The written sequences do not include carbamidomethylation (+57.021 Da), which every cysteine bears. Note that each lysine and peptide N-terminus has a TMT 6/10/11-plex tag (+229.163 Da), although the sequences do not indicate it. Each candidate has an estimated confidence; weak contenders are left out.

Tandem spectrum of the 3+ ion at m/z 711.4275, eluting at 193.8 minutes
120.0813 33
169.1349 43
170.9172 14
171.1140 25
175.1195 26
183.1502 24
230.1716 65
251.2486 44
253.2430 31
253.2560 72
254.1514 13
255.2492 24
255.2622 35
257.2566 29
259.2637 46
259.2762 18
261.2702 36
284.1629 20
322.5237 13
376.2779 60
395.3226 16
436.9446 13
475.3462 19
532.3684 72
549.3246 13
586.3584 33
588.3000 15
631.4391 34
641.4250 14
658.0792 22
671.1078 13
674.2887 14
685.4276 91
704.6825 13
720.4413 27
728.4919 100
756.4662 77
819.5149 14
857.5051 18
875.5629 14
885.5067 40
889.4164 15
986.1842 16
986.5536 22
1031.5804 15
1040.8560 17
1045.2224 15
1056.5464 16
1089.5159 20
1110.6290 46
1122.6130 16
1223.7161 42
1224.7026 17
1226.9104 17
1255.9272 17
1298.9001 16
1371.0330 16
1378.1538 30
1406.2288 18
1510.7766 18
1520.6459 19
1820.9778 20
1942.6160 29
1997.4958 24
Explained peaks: y1 +K = 376.2779 | y2 +V = 475.3462 | y3 +G = 532.3684 | y4 +V = 631.4391 | y5 +P = 728.4919 | y6 +F = 875.5629 | b3 +WLG = 586.3584 | b4 +V = 685.4276 | b5 +A = 756.4662 | b6 +E = 885.5067 | b7 +T = 986.5536 | internal PVG = 254.1514 | imm F = 120.0813 | intact tag = 230.1716
Proposed peptide: WLGVAETLSAFPVGVK (prob. 99%)
Elemental formula: C96[13C]8H164N20[15N]2O25
Precursor error: +7.5 ppm
Intensity explained: 37%
Cleavages seen: 11 of 15
Protein: Heterogeneous nuclear ribonucleoprotein U-like protein 1 (MGAL_10B019749, A0A8B6CXJ9)
Stretches of unproven order: W1-G3, L8-A10

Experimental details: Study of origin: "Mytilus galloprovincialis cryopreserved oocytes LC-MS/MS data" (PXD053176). The biological material was derived from Mytilus galloprovincialis. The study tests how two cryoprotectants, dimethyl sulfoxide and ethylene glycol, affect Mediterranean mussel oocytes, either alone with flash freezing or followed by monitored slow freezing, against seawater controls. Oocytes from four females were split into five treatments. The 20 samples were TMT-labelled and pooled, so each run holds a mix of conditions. Digestion of the proteins employed trypsin. Spectrometer: LTQ Orbitrap Elite.